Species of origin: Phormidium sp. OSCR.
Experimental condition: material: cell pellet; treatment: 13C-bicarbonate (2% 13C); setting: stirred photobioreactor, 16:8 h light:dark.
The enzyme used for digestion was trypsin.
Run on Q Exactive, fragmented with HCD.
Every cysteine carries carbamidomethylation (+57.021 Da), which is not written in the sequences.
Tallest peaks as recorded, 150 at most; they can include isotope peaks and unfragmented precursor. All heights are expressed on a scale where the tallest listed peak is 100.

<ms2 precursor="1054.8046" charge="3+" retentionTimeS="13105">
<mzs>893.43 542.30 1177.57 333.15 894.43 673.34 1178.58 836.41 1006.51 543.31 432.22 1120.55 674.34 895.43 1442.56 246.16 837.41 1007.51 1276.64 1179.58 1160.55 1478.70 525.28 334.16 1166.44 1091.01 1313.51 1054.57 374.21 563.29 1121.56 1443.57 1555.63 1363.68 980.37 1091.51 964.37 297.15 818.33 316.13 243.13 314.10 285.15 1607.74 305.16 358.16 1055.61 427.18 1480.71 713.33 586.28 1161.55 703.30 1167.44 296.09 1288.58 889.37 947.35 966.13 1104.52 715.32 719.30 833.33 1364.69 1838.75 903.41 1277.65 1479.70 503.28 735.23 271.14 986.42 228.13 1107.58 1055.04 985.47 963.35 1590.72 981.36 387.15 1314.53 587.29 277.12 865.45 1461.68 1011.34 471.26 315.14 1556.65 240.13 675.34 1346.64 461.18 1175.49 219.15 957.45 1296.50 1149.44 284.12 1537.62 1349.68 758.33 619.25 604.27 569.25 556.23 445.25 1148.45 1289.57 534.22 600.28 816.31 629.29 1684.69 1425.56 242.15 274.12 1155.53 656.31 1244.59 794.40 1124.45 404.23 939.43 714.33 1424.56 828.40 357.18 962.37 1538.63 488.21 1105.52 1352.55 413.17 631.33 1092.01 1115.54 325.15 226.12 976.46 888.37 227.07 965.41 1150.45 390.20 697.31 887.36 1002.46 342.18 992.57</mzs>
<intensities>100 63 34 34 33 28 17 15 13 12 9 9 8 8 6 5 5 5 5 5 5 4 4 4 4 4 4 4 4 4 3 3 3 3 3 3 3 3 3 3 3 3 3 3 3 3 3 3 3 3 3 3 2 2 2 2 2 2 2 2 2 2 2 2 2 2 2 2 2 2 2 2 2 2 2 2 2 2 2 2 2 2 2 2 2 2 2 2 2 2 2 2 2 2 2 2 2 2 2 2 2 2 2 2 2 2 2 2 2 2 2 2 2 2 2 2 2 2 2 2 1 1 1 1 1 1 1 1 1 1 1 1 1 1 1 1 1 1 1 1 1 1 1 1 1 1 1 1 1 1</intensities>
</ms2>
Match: NAFVGDDGGM(ox)WFELEDSVGNIGFM(ox)PAQAR [98%]
PTMs: oxidation on M10 and oxidation on M24 | Monoisotopic mass: 3161.3859 Da | Share of listed intensity explained: 78% | Measured neutral mass: 3161.392 Da | Residues the ladder does not order: N1-F3, G5-D6, F23-M24, A28-R29
What each peak is:
internal NI: 228.13
internal EL: 243.13
y2: 246.16
internal VGN: 271.14
internal FE: 277.12
internal GNI: 285.15
internal PAQ: 297.15
a3: 305.16
b3-H2O: 315.14
b3-NH3: 316.13
b3: 333.15
internal WF: 334.16
internal GNIG: 342.18
internal LED: 358.16
y3: 374.21
internal VGDD: 387.15
internal FEL: 390.20
a4: 404.23
b4: 432.22
y4: 445.25
y5-NH3: 525.28
y5: 542.30
y5 isotope: 543.31
b6: 604.27
y13-H2O²⁺: 673.34
b7: 719.30
b9-NH3: 816.31
b9: 833.33
y7: 836.41
y7 isotope: 837.41
y8: 893.43
y8 isotope: 894.43
y8 2nd isotope: 895.43
b10-H2O: 962.37
b10-NH3: 963.35
b10: 980.37
y9: 1006.51
y9 isotope: 1007.51
y10: 1120.55
y10 isotope: 1121.56
b11-H2O: 1148.45
b11-NH3: 1149.44
b11-NH3 isotope: 1150.45
y11-NH3: 1160.55
y11-NH3 isotope: 1161.55
b11: 1166.44
b11 isotope: 1167.44
y11: 1177.57
y11 isotope: 1178.58
y11 2nd isotope: 1179.58
y12: 1276.64
y12 isotope: 1277.65
b12-NH3: 1296.50
b12: 1313.51
b12 isotope: 1314.53
y13-NH3: 1346.64
y13: 1363.68
y13 isotope: 1364.69
b13-H2O: 1424.56
b13-NH3: 1425.56
b13: 1442.56
b13 isotope: 1443.57
y14-NH3: 1461.68
y14: 1478.70
y14 isotope: 1479.70
y14 2nd isotope: 1480.71
b14-H2O: 1537.62
b14-H2O isotope: 1538.63
b14: 1555.63
b14 isotope: 1556.65
y15-NH3: 1590.72
y15: 1607.74
b15: 1684.69